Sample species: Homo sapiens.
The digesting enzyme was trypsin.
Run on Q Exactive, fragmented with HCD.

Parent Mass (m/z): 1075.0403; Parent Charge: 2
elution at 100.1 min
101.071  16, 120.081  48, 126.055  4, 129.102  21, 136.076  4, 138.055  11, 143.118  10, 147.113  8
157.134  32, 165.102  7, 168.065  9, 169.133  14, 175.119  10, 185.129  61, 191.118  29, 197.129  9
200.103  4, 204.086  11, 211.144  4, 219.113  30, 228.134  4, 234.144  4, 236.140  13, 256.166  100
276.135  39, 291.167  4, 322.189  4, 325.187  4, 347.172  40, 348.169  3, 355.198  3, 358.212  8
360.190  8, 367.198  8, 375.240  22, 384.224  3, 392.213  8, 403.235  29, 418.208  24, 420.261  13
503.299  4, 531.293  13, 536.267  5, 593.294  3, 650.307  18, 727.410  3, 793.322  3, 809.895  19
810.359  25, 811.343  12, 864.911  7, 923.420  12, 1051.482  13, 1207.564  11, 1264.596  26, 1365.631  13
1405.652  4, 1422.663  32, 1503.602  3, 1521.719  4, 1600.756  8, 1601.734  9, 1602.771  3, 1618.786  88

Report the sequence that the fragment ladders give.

Neutral precursor mass: 2148.066 Da, from m/z 1075.0403 at charge 2+.

y ladder, starting at 19.018 for water plus a proton, read from the C-terminus:
y1 147.113: +128.095 = K
y2 234.144: +87.031 = S
y3 291.167: +57.023 = G
y4 392.213: +101.046 = T
y6 536.267: +144.054 = a mass that would fit G + S
y7 593.294: +57.027 = G
y8 650.307: +57.013 = G
y10 923.420: +273.113 = a mass that would fit C(+57.02) + L/I, or S + W
y11 1051.482: +128.062 = Q
y? 1207.564: +156.082 = a mass that would fit R, or G + V
y? 1264.596: +57.032 = G
y? 1365.631: +101.035 = T
y? 1422.663: +57.032 = G
y? 1521.719: +99.056 = V
y? 1618.786: +97.067 = P
What remains between the final y ion and the whole peptide (MH+)? 530.29 = residues left unassigned

b series, read from the N-terminus, beginning at a proton (1.007):
b2 185.129: +184.122 = a mass that would fit A + L/I
b3 256.166: +71.037 = A
b4 403.235: +147.069 = F
b5 531.293: +128.058 = Q
b7 727.410: +196.117 = a mass that would fit P + V

The steps fix [gap 184.122]AFQPVGTG[gap 156.082]Q[gap 273.113]GG[gap 144.054]TGSK, where a mass stands for residues that they leave open.

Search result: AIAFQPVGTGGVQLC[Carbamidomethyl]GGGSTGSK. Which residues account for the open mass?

- AI: calculated 184.121, observed 184.122
- GV: calculated 156.090, observed 156.082
- LC[Carbamidomethyl]: calculated 273.115, observed 273.113
- GS: calculated 144.053, observed 144.054
Its calculated mass is 2148.063 Da, and the precursor gives 2148.066.

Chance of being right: 0.99
Marked peaks:
ion	m/z
b3	256.166
y18	1618.786
b2	185.129
imm. F	120.081
internal-AFQ	347.172
internal-FQ	276.135
y16	1422.663
a2	157.134
internal-AF	219.113
internal-AF-CO	191.118
b4	403.235
y14	1264.596
a4	375.240
y1-H2O	129.102
y18 2+	809.895
y8	650.307
imm. Q	101.071
internal-PV-CO	169.133
b5	531.293
y11	1051.482
y15	1365.631
y10	923.420
y13	1207.564
y18-NH3	1601.734
internal-PV	197.129
y4	392.213
y1	147.113
y18-H2O	1600.756
y19-H2O 2+	864.911
y6	536.267
internal-QPV	325.187
a5	503.299
y17	1521.719
y3	291.167
y16-NH3	1405.652
internal-VQ	228.134
y2	234.144
internal-PVGT	355.198
b7	727.410
y9-NH3	793.322
y7	593.294